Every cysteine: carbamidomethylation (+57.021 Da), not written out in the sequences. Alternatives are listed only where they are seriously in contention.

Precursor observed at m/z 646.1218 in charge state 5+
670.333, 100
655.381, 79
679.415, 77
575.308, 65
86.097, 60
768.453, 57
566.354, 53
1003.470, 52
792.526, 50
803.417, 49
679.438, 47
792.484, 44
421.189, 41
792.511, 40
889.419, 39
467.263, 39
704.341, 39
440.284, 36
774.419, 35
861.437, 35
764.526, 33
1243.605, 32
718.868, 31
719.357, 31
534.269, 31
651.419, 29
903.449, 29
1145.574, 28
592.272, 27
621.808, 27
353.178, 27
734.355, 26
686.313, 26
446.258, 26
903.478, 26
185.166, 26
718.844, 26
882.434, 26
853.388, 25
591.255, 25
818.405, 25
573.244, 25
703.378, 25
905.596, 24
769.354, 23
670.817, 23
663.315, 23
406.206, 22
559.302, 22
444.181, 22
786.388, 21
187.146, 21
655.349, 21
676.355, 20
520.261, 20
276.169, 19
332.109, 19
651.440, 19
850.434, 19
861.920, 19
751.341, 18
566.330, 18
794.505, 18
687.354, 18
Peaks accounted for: 86.097 -> L/I immonium | 185.166 -> a2 | 276.169 -> y2 | 520.261 -> int VCFL | 534.269 -> int PPPNQ | 575.308 -> y5 | 621.808 -> y11²⁺ | 663.315 -> int PPPNQE | 670.333 -> y12²⁺ | 703.378 -> y6 | 718.868 -> y13²⁺ | 774.419 -> y7 | 818.405 -> b9 | 861.437 -> a10 | 889.419 -> b10 | 903.449 -> y8 | 1145.574 -> y10
Top candidate: VLSSSGSEAAVPSVCFLVPPPNQEAQEAVTR
Reliability: 90%
Modified residues: only the fixed ones
Formula: C139H224N38O48S
Explained intensity: 29%
Bonds covered: 11 of 30
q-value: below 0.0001
From protein: Plectin (PLEC, Q15149)
Location: 978-1008
Taxon: Homo sapiens
Observed mass: 3225.573 Da
Residues whose order the peaks leave open: V1-A9, V11-V18, N22-Q23, E27-V29, T30-R31

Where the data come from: Taxonomy: Homo sapiens. Proteolysis was carried out with trypsin. Note that the instrument was TripleTOF 5600.